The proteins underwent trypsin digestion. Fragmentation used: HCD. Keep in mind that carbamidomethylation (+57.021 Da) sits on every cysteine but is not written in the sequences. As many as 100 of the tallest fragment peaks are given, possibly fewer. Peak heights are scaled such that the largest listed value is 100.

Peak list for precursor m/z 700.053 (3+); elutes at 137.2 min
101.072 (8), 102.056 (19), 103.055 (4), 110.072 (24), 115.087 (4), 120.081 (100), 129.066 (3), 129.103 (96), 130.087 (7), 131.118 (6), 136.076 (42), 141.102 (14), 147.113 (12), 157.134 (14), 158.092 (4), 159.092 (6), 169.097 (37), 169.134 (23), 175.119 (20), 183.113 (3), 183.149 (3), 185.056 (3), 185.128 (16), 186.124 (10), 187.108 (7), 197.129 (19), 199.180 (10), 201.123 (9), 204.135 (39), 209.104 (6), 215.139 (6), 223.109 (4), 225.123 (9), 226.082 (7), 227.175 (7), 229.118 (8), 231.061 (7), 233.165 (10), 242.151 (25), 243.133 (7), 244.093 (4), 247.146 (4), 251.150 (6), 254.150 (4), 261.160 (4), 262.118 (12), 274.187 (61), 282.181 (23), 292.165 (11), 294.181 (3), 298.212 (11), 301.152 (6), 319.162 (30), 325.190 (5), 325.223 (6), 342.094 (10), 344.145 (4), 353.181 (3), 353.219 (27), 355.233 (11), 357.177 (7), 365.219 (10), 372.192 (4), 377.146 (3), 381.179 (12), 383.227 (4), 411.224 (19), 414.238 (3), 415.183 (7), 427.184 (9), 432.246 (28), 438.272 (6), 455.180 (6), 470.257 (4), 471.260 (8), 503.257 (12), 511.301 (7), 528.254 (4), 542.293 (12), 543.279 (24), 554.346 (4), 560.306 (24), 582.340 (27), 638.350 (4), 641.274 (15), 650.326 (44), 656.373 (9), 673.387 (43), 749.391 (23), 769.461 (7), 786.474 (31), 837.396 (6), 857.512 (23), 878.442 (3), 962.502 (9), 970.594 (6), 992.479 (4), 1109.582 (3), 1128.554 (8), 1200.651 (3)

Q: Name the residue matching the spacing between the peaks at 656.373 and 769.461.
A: The peaks are 113.088 apart, matching leucine or isoleucine (L/I) with residue mass 113.084.

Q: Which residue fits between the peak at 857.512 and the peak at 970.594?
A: The residue mass of leucine or isoleucine (L/I) is 113.084, which matches the gap of 113.082.

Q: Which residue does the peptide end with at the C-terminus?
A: Lysine [K].

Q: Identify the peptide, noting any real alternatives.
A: YKPVPALEN[+0.9840]DLALLQLDGK
Confidence: firm
Not ruled out: nothing close

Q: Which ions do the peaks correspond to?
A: y1-H2O = 129.10; y6 = 673.39; imm Y = 136.08; y2 = 204.14; y7 = 786.47; y3 = 319.16; y4 = 432.25; y5 = 560.31; y5-NH3 = 543.28; y8 = 857.51; int PAL = 282.18; int PALE = 411.22; imm E = 102.06; int PALEN[+0.9840]D = 641.27; y1 = 147.11; y5-H2O = 542.29; int LLQ = 355.23; int LAL = 298.21; b2 = 292.17; int PVPA = 365.22; y2-H2O = 186.12; b6 = 656.37; b10 = 1128.55; imm Q = 101.07; b4-NH3 = 471.26; int N[+0.9840]DLA = 415.18; y1-NH3 = 130.09; b7 = 769.46; int QLD = 357.18; y2-NH3 = 187.11; y3-H2O = 301.15; y9 = 970.59; int KPV = 325.22; int N[+0.9840]DL = 344.15; b3-NH3 = 372.19; y4-H2O = 414.24; y11 = 1200.65; int PVP = 294.18

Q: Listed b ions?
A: b2, b6, b7 and b10.

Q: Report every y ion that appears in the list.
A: y1, y2, y3, y4, y5, y6, y7, y8, y9 and y11.

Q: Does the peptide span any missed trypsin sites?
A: The peptide contains none.